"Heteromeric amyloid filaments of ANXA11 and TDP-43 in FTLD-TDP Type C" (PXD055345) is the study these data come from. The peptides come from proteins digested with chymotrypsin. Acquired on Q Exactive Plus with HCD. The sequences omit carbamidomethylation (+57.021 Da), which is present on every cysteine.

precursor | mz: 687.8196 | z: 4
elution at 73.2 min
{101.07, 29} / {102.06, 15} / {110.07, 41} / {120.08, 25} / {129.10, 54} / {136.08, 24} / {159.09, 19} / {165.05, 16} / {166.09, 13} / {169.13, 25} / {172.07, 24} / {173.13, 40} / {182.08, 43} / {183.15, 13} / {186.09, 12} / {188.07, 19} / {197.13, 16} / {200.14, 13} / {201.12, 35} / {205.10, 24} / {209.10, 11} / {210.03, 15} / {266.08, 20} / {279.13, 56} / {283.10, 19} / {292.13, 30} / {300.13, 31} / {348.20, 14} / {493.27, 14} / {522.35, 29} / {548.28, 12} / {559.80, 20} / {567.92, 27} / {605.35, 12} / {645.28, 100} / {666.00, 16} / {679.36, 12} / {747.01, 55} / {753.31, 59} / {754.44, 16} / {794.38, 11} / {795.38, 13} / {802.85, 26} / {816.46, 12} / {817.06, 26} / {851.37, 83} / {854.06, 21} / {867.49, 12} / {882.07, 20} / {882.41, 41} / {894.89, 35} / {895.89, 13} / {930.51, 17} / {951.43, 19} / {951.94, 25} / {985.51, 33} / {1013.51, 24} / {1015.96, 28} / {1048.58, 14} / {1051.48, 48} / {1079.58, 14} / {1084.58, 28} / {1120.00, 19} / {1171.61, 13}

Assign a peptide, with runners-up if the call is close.
NGQPIHAELSPVTDFREACCRQY, probability 99%

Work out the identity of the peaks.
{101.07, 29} Q immonium / {102.06, 15} E immonium / {110.07, 41} H immonium / {120.08, 25} F immonium / {129.10, 54} unassigned / {136.08, 24} Y immonium / {159.09, 19} unassigned / {165.05, 16} unassigned / {166.09, 13} unassigned / {169.13, 25} internal-PV-CO / {172.07, 24} b2+ / {173.13, 40} internal-LS-CO / {182.08, 43} y1+ / {183.15, 13} unassigned / {186.09, 12} internal-GQ / {188.07, 19} unassigned / {197.13, 16} internal-PV / {200.14, 13} unassigned / {201.12, 35} internal-LS / {205.10, 24} unassigned / {209.10, 11} internal-HA / {210.03, 15} unassigned / {266.08, 20} unassigned / {279.13, 56} unassigned / {283.10, 19} b3-NH3+ / {292.13, 30} y2-H2O+ / {300.13, 31} b3+ / {348.20, 14} internal-PIH / {493.27, 14} unassigned / {522.35, 29} unassigned / {548.28, 12} internal-PIHAE / {559.80, 20} unassigned / {567.92, 27} y13+++ / {605.35, 12} unassigned / {645.28, 100} y9++ / {666.00, 16} unassigned / {679.36, 12} unassigned / {747.01, 55} y18+++ / {753.31, 59} y11++ / {754.44, 16} unassigned / {794.38, 11} unassigned / {795.38, 13} b15-NH3++ / {802.85, 26} y12++ / {816.46, 12} unassigned / {817.06, 26} y20+++ / {851.37, 83} y13++ / {854.06, 21} unassigned / {867.49, 12} unassigned / {882.07, 20} unassigned / {882.41, 41} unassigned / {894.89, 35} y14++ / {895.89, 13} unassigned / {930.51, 17} unassigned / {951.43, 19} y15++ / {951.94, 25} y15++ 13C / {985.51, 33} unassigned / {1013.51, 24} unassigned / {1015.96, 28} y16++ / {1048.58, 14} unassigned / {1051.48, 48} y17++ / {1079.58, 14} unassigned / {1084.58, 28} unassigned / {1120.00, 19} y18++ / {1171.61, 13} unassigned

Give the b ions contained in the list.
b2 and b3.